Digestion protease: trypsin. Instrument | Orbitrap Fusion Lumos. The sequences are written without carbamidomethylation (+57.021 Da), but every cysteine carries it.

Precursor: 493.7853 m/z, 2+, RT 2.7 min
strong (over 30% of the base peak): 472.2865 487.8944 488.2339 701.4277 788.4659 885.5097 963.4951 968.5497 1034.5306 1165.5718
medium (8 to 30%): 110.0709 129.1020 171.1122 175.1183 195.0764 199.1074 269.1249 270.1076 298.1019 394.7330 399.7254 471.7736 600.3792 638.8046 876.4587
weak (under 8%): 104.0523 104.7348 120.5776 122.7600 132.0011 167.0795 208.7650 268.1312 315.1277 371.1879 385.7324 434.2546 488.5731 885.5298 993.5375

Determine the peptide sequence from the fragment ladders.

The precursor's neutral mass is 985.556 Da, given m/z 493.7853 and charge 2+.

y ladder (C-terminus first), start = water + proton (19.018):
y1 175.1183: +156.1005 = R
y(n) 472.2865: +297.1682 = a gap that this step does not resolve
y(n) 600.3792: +128.0927 = K
y(n) 701.4277: +101.0485 = T
y(n) 788.4659: +87.0382 = S
y(n) 885.5097: +97.0438 = P
Interval from the last y ion to the full peptide (MH+): 101.05 = T

Result: TPSTK(297.1682 Da)R, incomplete where a mass is shown.

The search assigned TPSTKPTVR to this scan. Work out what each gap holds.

PTV accounts for the 297.1682 gap (calc. 297.169).
Peptide mass: 985.556 Da (calculated).

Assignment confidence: 99%
Fragment matches: 171.11 (a2) | 175.12 (y1) | 199.11 (b2) | 268.13 (b3-18) | 385.73 (y7-18^2+) | 394.73 (y7^2+) | 434.25 (y8-18^2+) | 472.29 (y4) | 600.38 (y5) | 701.43 (y6) | 788.47 (y7) | 885.51 (y8)